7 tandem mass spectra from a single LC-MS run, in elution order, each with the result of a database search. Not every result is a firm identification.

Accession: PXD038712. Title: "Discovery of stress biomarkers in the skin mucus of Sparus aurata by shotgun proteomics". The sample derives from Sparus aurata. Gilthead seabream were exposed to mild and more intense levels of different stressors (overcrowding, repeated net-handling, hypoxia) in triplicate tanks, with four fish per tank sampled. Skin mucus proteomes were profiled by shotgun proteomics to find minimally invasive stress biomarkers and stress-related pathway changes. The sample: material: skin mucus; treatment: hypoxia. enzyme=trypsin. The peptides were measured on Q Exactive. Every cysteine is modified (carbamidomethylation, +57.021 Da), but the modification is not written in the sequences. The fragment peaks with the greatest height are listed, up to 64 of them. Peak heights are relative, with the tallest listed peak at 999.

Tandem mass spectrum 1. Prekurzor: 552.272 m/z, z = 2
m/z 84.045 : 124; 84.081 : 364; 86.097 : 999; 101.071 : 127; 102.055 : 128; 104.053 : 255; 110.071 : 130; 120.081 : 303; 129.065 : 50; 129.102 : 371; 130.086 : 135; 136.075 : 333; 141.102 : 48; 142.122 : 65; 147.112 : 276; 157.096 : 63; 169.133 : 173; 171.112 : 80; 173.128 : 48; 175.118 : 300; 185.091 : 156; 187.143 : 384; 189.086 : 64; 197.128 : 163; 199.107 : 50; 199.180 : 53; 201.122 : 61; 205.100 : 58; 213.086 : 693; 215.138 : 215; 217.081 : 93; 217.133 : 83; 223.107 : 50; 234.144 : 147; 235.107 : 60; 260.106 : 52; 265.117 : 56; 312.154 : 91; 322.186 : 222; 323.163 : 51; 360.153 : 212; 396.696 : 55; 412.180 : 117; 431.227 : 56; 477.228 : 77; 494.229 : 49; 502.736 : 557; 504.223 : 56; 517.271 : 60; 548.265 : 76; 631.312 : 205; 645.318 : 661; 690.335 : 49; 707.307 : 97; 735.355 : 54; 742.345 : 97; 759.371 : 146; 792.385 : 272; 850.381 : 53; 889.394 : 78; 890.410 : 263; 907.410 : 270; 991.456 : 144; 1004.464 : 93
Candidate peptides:
1. VPDFPANESK: 0.99
Calculated mass: 1102.5295 Da; Bond coverage: 8 of 9
Labelled peaks: Imm-E-H2O at 84.05 | Imm-K-NH3 at 84.08 | Imm-E at 102.06 | Imm-F at 120.08 | y1-H2O at 129.10 | y1-NH3 at 130.09 | y1 at 147.11 | a2 at 169.13 | b2 at 197.13 | y2 at 234.14 | b3 at 312.15 | y6++ at 323.16 | internal-PDF at 360.15 | y7++ at 396.70 | internal-PANE at 412.18 | y4 at 477.23 | y9++ at 502.74 | y5 at 548.27 | y6 at 645.32 | y7 at 792.39 | y8-H2O at 889.39 | y8 at 907.41 | y9 at 1004.46

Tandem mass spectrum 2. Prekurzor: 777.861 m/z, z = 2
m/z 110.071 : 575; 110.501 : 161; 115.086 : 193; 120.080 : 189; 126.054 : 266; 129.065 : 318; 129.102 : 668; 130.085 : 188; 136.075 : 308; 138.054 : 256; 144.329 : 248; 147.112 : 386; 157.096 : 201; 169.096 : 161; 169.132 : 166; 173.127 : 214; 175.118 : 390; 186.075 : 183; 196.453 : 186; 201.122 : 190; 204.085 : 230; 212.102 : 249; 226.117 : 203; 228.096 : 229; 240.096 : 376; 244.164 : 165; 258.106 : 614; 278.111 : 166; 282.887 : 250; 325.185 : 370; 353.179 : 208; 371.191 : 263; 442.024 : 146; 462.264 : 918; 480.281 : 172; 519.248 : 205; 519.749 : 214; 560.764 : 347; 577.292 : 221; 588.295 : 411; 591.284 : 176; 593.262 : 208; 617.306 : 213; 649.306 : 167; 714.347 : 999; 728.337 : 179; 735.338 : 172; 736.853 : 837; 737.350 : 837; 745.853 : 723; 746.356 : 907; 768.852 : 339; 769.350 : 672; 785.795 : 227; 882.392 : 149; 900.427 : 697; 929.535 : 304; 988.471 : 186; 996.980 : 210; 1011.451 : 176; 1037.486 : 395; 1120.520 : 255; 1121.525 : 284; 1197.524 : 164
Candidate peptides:
1. EQIM[Oxidation]HWHDSLSR: 0.99
Calculated mass: 1553.7045 Da; Bond coverage: 8 of 11
Labelled peaks: Imm-H at 110.07 | y1 at 175.12 | b2-H2O at 240.10 | b2 at 258.11 | b3-H2O at 353.18 | b3 at 371.19 | y4 at 462.26 | y8++ at 519.25 | y8++ iso1 at 519.75 | y5 at 577.29 | b5-CH4SO at 591.28 | y10-CH4SO++ at 617.31 | y10++ at 649.31 | y6 at 714.35 | p-CH4SO++ at 745.85 | p-CH4SO++ iso1 at 746.36 | p-H2O++ at 768.85 | p-NH3++ at 769.35 | y7 at 900.43 | y8 at 1037.49 | y9-CH4SO at 1120.52 | y9-CH4SO iso1 at 1121.53

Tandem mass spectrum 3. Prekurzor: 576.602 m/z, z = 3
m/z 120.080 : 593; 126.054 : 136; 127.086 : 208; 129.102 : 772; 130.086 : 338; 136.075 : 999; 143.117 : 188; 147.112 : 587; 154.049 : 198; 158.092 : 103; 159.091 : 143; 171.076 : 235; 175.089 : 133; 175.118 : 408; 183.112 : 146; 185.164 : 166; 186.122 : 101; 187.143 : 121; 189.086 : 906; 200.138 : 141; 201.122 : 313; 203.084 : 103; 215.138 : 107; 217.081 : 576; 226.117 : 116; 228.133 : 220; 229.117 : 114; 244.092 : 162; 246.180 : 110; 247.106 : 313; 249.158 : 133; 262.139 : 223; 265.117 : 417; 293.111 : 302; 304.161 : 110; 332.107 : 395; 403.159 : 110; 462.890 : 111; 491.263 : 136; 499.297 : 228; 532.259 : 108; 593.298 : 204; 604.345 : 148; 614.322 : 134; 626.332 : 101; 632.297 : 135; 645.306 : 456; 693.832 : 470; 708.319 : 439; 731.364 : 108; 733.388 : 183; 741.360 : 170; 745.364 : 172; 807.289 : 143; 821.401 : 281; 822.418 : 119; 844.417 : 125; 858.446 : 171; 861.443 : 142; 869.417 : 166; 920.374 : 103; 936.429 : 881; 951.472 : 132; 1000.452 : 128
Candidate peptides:
1. INEWNAMQDVQSHR: 0.90
Calculated mass: 1726.7846 Da; Bond coverage: 6 of 13
Labelled peaks: y1-NH3 at 158.09 | Imm-W at 159.09 | y1 at 175.12 | a2 at 200.14 | b2 at 228.13 | y5 at 626.33 | y6 at 741.36 | y7 at 869.42 | y8 at 1000.45
Likely also present: SEDLDSMIDK (2+, m/z 576.76): y1 at 147.11 | b2 at 217.08 | y2 at 262.14 | b3 at 332.11 | y6 at 708.32 | y7 at 821.40 | y8 at 936.43

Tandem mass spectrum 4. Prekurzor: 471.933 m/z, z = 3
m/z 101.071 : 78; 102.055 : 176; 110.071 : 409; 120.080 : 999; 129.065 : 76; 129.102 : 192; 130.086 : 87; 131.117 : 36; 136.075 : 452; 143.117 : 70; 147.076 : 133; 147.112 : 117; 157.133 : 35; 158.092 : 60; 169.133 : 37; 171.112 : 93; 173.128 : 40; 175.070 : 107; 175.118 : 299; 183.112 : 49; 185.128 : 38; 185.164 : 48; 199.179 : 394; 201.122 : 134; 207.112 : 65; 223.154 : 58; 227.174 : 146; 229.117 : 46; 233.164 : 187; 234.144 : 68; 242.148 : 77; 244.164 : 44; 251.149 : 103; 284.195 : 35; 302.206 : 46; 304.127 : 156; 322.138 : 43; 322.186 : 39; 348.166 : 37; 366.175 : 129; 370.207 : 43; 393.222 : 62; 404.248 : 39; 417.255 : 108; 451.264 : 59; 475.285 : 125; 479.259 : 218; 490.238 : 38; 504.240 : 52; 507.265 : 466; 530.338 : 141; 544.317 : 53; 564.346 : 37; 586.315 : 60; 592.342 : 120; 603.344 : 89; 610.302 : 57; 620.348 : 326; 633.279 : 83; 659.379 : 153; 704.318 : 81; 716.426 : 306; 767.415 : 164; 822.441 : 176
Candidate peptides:
1. HLDIIYEINKR: 0.99
Calculated mass: 1412.7776 Da; Bond coverage: 8 of 10
Labelled peaks: Imm-E at 102.06 | Imm-H at 110.07 | Imm-Y at 136.08 | y1-NH3 at 158.09 | y1 at 175.12 | a2 at 223.15 | b2 at 251.15 | b3-H2O at 348.17 | b3 at 366.18 | y3 at 417.26 | a4 at 451.26 | b4 at 479.26 | y4 at 530.34 | a5 at 564.35 | b5 at 592.34 | y5 at 659.38 | y6 at 822.44

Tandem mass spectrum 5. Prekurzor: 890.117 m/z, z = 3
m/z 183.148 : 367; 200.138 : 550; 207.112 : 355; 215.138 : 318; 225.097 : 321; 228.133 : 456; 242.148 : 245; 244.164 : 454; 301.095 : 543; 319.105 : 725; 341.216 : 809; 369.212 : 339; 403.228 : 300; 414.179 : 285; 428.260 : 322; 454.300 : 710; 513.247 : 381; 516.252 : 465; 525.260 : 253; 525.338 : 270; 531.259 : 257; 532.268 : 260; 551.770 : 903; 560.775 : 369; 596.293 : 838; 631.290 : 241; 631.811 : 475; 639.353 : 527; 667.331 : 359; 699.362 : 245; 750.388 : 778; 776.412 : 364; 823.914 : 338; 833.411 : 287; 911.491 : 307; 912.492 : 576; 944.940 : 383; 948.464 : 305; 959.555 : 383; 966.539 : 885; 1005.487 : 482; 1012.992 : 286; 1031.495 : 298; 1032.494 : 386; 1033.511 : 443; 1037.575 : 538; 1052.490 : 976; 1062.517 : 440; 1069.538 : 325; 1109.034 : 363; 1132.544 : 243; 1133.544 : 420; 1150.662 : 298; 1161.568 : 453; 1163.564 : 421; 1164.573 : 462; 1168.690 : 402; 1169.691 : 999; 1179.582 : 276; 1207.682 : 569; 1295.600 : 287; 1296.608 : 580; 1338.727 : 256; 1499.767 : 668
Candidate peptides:
1. CGTIVIQYSFPAGIQGAEHPNPGVR: 0.90
Calculated mass: 2667.3228 Da; Bond coverage: 10 of 24
Labelled peaks: internal-AGI at 242.15 | b3-H2O at 301.10 | b3 at 319.11 | internal-VIQ at 341.22 | b4-H2O at 414.18 | y4 at 428.26 | internal-IVIQ at 454.30 | b5-H2O at 513.25 | b5 at 531.26 | y6 at 639.35 | y15++ at 750.39 | y7 at 776.41 | y16++ at 823.91 | y19++ at 1012.99 | y10 at 1033.51 | y20++ at 1069.54 | y11 at 1161.57 | y15 at 1499.77
Likely also present: LPGTIYTAAEEVEAAGGK (2+, m/z 888.96): b4 at 369.21 | y5 at 403.23 | y6 at 532.27 | y11 at 1031.50 | y12 at 1132.54 | y13 at 1295.60

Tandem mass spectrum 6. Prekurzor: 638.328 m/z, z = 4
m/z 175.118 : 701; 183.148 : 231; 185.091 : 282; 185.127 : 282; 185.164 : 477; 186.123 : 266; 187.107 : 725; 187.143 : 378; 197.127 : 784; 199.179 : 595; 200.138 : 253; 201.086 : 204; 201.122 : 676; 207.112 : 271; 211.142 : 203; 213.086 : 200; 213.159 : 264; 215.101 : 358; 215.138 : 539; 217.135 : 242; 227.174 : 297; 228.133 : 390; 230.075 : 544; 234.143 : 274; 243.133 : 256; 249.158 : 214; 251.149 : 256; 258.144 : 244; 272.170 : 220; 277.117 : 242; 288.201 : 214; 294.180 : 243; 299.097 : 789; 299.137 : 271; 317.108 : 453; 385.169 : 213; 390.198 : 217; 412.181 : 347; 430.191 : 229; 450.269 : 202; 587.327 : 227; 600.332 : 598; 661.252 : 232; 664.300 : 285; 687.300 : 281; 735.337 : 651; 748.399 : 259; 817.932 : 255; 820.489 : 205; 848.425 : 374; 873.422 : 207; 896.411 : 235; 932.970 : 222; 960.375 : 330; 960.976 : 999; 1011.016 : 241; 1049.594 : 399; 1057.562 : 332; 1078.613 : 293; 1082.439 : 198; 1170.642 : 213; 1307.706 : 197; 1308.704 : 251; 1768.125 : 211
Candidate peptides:
1. TVGLQTQTNGYFPHAVMGWLTTK: 0.40
2. ITLTCGRDGGLQNMEVIGM[Oxidation]VTLR: 0.10
3. something unlisted: 0.50
The evidence is split between these peptides.
Labelled peaks, taking the likeliest candidate: b2 at 201.12 | b3 at 258.14 | b6 at 600.33

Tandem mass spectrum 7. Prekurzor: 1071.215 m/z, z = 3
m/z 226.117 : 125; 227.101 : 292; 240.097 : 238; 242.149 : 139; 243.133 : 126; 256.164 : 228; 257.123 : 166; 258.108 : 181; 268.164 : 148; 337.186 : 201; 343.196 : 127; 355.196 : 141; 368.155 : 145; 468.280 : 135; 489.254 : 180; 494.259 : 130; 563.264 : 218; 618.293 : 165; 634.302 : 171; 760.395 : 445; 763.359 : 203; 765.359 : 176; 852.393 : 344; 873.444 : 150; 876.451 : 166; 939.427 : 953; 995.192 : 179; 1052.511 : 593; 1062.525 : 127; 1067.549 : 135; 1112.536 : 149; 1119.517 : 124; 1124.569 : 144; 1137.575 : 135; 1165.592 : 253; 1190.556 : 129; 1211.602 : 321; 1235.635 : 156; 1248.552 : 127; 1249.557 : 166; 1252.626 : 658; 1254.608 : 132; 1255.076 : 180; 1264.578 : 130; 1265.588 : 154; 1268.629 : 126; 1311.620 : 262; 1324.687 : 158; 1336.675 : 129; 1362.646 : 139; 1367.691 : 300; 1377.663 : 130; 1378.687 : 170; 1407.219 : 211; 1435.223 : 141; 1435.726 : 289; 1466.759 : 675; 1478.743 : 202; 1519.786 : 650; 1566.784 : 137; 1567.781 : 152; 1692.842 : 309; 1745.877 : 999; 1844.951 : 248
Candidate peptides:
1. AALSGGTTMIIDHVVPEPGISLISSFEQWR: 0.90
Calculated mass: 3210.6383 Da; Bond coverage: 14 of 29
Labelled peaks: internal-PE at 227.10 | internal-EQ-H2O at 240.10 | b3 at 256.16 | internal-EQ at 258.11 | internal-PGI at 268.16 | b4 at 343.20 | internal-PGIS at 355.20 | internal-PGISL at 468.28 | y3 at 489.25 | internal-PEPGI at 494.26 | y4 at 618.29 | y13++ at 760.40 | y5 at 765.36 | y6 at 852.39 | y15++ at 873.44 | y7 at 939.43 | y8 at 1052.51 | y9 at 1165.59 | y10 at 1252.63 | b13 at 1268.63 | b14 at 1367.69 | y26++ at 1435.22 | y26++ iso1 at 1435.73 | b15 at 1466.76 | y27++ at 1478.74 | y13 at 1519.79 | b17 at 1692.84 | y15 at 1745.88 | y16 at 1844.95
Likely also present: AMEQQLEEMRTQLEELEDELQATEDAK (3+, m/z 1069.83): y5 at 563.26 | y6 at 634.30 | y10 at 1119.52 | y11 at 1248.55